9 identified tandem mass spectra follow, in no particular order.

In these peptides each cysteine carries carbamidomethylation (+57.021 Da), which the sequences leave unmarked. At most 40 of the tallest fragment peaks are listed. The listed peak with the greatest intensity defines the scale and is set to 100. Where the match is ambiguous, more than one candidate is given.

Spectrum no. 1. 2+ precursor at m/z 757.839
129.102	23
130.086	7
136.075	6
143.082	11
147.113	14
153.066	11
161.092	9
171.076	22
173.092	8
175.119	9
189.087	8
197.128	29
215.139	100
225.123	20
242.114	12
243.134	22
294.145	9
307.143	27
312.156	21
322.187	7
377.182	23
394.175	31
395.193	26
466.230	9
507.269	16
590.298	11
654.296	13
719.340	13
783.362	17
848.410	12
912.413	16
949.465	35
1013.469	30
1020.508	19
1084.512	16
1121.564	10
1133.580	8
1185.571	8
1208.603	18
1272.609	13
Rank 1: ELSTATEEM(ox)LSCK
Confidence: 0.99
Mods: oxidation on M9; Cleavages seen: 5 of 12; Residues the ladder does not order: E1-L2, S3-E8, M9-L10
Peak identities: 147.113 is y1 +K, 307.143 is y2 +C, 394.175 is y3 +S, 654.296 is y5 +M(ox)L, 243.134 is b2 +EL, 129.102 is y1-H2O, 130.086 is y1-NH3, 590.298 is y5-CH4SO, 719.340 is y6-CH4SO, 225.123 is b2-H2O, 312.156 is b3-H2O, 215.139 is a2

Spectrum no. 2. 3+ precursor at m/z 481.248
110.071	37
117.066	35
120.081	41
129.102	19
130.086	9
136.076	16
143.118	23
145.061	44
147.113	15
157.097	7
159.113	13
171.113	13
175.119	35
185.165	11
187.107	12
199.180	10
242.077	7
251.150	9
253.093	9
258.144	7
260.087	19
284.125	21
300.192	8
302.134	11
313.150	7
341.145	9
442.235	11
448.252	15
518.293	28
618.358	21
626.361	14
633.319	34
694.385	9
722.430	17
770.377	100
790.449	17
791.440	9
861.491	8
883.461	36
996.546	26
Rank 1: SGDSVIIHDITER
Confidence: 0.99
Mods: none; Cleavages seen: 8 of 12; Residues the ladder does not order: S1-G2, S4-V5, I10-E12
Peak identities: 175.119 is y1 +R, 518.293 is y4 +ITE, 633.319 is y5 +D, 770.377 is y6 +H, 883.461 is y7 +I, 442.235 is y7 2+, 996.546 is y8 +I, 145.061 is b2 +SG, 260.087 is b3 +D, 242.077 is b3-H2O, 117.066 is a2, 159.113 is internal-SV-CO, 187.107 is internal-SV, 251.150 is internal-IH, 253.093 is internal-HD, 284.125 is internal-DSV-H2O, 300.192 is internal-SVI, 302.134 is internal-DSV, 110.071 is imm. H

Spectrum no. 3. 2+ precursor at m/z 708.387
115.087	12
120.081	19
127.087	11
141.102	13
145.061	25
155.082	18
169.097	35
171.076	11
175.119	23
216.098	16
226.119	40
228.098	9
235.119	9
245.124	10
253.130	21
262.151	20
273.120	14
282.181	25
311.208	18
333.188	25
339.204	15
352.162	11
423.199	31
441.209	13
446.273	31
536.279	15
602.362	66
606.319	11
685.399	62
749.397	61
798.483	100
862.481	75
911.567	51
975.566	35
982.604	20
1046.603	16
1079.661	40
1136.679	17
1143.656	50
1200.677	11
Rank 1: SGAGPALLM(ox)GVLASR
Confidence: 0.99
Mods: oxidation on M9; Cleavages seen: 12 of 14; Residues the ladder does not order: S1-G2, G10-V11
Peak identities: 175.119 is y1 +R, 262.151 is y2 +S, 333.188 is y3 +A, 446.273 is y4 +L, 602.362 is y6 +GV, 749.397 is y7 +M(ox), 862.481 is y8 +L, 975.566 is y9 +L, 1046.603 is y10 +A, 1143.656 is y11 +P, 1200.677 is y12 +G, 145.061 is b2 +SG, 216.098 is b3 +A, 273.120 is b4 +G, 441.209 is b6 +PA, 245.124 is y2-NH3, 685.399 is y7-CH4SO, 798.483 is y8-CH4SO, 911.567 is y9-CH4SO, 982.604 is y10-CH4SO, 1079.661 is y11-CH4SO, 1136.679 is y12-CH4SO, 352.162 is b5-H2O, 423.199 is b6-H2O, 536.279 is b7-H2O, 127.087 is internal-GP-CO, 141.102 is internal-PA-CO, 155.082 is internal-GP, 169.097 is internal-PA, 226.119 is internal-AGP, 282.181 is internal-PAL, 339.204 is internal-GPAL

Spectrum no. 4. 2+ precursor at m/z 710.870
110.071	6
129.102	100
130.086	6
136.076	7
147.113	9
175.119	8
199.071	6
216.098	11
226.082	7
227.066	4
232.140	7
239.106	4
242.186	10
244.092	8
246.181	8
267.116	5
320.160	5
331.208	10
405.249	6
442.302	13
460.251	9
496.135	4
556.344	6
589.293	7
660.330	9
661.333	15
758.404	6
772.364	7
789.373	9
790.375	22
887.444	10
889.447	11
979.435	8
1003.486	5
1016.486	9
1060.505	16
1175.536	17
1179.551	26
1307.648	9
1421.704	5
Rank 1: IKYEESDNPVVK
Confidence: 0.99
Mods: none; Cleavages seen: 9 of 11; Residues the ladder does not order: S6-D7, P9-V10
Peak identities: 147.113 is y1 +K, 246.181 is y2 +V, 442.302 is y4 +PV, 556.344 is y5 +N, 758.404 is y7 +SD, 887.444 is y8 +E, 1016.486 is y9 +E, 1179.551 is y10 +Y, 1307.648 is y11 +K, 242.186 is b2 +IK, 405.249 is b3 +Y, 979.435 is b8, 129.102 is y1-H2O, 130.086 is y1-NH3, 136.076 is imm. Y

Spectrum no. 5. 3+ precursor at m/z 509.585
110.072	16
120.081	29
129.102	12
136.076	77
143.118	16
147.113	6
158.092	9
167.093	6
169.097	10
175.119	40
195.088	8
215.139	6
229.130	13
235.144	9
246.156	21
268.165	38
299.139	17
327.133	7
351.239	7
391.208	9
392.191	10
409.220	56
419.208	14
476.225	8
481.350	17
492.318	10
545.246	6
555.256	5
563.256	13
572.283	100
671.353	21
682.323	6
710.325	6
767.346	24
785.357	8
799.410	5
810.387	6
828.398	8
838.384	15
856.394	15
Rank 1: EIGHGSFGAVYYAR
Confidence: 0.99
Mods: none; Cleavages seen: 7 of 13; Residues the ladder does not order: E1-F7
Peak identities: 175.119 is y1 +R, 246.156 is y2 +A, 409.220 is y3 +Y, 572.283 is y4 +Y, 671.353 is y5 +V, 799.410 is y7 +GA, 785.357 is b8, 856.394 is b9 +A, 158.092 is y1-NH3, 229.130 is y2-NH3, 391.208 is y3-H2O, 392.191 is y3-NH3, 555.256 is y4-NH3, 419.208 is b4-H2O, 476.225 is b5-H2O, 563.256 is b6-H2O, 710.325 is b7-H2O, 767.346 is b8-H2O, 838.384 is b9-H2O, 215.139 is a2, 828.398 is a9, 167.093 is internal-GH-CO, 195.088 is internal-GH, 299.139 is internal-YY-CO, 327.133 is internal-YY, 110.072 is imm. H, 120.081 is imm. F, 136.076 is imm. Y

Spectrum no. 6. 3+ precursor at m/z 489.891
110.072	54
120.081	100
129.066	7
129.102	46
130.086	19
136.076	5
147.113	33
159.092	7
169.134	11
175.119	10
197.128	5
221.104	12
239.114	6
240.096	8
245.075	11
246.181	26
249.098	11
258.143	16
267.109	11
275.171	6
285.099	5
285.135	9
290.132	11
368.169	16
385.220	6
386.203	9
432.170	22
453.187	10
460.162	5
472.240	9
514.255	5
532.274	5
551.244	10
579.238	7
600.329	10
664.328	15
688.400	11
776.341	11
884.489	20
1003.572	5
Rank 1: FM(ox)HFLDEEQQK
Confidence: 0.99
Mods: oxidation on M2; Cleavages seen: 6 of 10; Residues the ladder does not order: F1-H3, D6-E7, E8-Q9
Peak identities: 147.113 is y1 +K, 275.171 is y2 +Q, 532.274 is y4 +EQ, 776.341 is y6 +DE, 432.170 is b3 +FM(ox)H, 579.238 is b4 +F, 129.102 is y1-H2O, 130.086 is y1-NH3, 258.143 is y2-NH3, 385.220 is y3-H2O, 386.203 is y3-NH3, 368.169 is b3-CH4SO, 551.244 is a4, 245.075 is internal-DE, 285.099 is internal-M(ox)H, 285.135 is internal-HF, 110.072 is imm. H, 120.081 is imm. F

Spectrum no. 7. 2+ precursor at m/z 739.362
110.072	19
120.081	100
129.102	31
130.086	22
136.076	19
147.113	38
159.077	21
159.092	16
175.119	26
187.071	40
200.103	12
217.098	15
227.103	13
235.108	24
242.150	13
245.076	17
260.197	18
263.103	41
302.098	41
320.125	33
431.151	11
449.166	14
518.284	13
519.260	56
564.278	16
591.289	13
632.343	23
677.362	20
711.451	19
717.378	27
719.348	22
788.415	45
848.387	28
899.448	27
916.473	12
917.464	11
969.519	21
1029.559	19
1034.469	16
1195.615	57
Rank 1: FDGELQAAQEELK
Confidence: 0.99
Mods: none; Cleavages seen: 9 of 12; Residues the ladder does not order: F1-D2, A8-Q9
Peak identities: 147.113 is y1 +K, 260.197 is y2 +L, 518.284 is y4 +EE, 717.378 is y6 +AQ, 788.415 is y7 +A, 916.473 is y8 +Q, 1029.559 is y9 +L, 263.103 is b2 +FD, 320.125 is b3 +G, 449.166 is b4 +E, 129.102 is y1-H2O, 130.086 is y1-NH3, 899.448 is y8-NH3, 235.108 is a2, 159.077 is internal-GE-CO, 187.071 is internal-GE, 200.103 is internal-QA, 242.150 is internal-LQ, 302.098 is internal-DGE, 120.081 is imm. F

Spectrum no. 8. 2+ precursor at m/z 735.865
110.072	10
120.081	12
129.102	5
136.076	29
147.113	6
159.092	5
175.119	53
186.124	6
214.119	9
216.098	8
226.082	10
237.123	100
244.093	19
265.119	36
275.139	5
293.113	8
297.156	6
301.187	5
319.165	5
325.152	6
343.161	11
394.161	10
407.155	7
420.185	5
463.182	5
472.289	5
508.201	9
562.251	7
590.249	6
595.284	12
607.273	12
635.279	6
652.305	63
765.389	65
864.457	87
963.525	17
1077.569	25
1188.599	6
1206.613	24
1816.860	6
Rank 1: TYENVVLGGTFDR
Confidence: 0.99
Mods: none; Cleavages seen: 8 of 12; Residues the ladder does not order: T1-Y2, G9-D12
Peak identities: 175.119 is y1 +R, 595.284 is y5, 652.305 is y6 +G, 765.389 is y7 +L, 864.457 is y8 +V, 963.525 is y9 +V, 1077.569 is y10 +N, 1206.613 is y11 +E, 265.119 is b2 +TY, 394.161 is b3 +E, 508.201 is b4 +N, 607.273 is b5 +V, 420.185 is y3-NH3, 635.279 is y6-NH3, 1188.599 is y11-H2O, 590.249 is b5-NH3, 237.123 is a2, 186.124 is internal-NV-CO, 214.119 is internal-NV, 216.098 is internal-GGT, 226.082 is internal-EN-H2O, 244.093 is internal-EN, 293.113 is internal-YE, 325.152 is internal-ENV-H2O, 343.161 is internal-ENV, 407.155 is internal-YEN, 120.081 is imm. F, 136.076 is imm. Y

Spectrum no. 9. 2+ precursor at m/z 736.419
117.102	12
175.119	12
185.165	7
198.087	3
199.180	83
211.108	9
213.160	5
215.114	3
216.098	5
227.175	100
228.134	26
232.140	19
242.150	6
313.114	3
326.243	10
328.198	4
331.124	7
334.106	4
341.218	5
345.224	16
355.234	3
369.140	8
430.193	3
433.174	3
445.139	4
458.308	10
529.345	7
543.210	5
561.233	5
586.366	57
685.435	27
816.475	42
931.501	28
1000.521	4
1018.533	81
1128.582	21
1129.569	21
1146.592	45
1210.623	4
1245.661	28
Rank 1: LLVQSDMVGAIIGR
Confidence: 0.99
Mods: none; Cleavages seen: 12 of 13; Residues the ladder does not order: none
Peak identities: 175.119 is y1 +R, 232.140 is y2 +G, 345.224 is y3 +I, 458.308 is y4 +I, 529.345 is y5 +A, 586.366 is y6 +G, 685.435 is y7 +V, 816.475 is y8 +M, 931.501 is y9 +D, 1018.533 is y10 +S, 1146.592 is y11 +Q, 1245.661 is y12 +V, 227.175 is b2 +LL, 326.243 is b3 +V, 215.114 is y2-NH3, 328.198 is y3-NH3, 1000.521 is y10-H2O, 1128.582 is y11-H2O, 1129.569 is y11-NH3, 199.180 is a2, 185.165 is internal-LV-CO, 198.087 is internal-QS-H2O, 213.160 is internal-LV, 216.098 is internal-QS, 228.134 is internal-VQ, 242.150 is internal-GAI, 313.114 is internal-QSD-H2O, 331.124 is internal-QSD, 334.106 is internal-SDM, 341.218 is internal-LVQ, 355.234 is internal-GAII, 430.193 is internal-VQSD, 433.174 is internal-SDMV

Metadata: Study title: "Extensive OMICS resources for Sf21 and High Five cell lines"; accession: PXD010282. Species listed for the study: Spodoptera frugiperda and Trichoplusia ni. Digestion protease: trypsin. Fragments with a clear isotope pattern were recalculated as singly charged ions.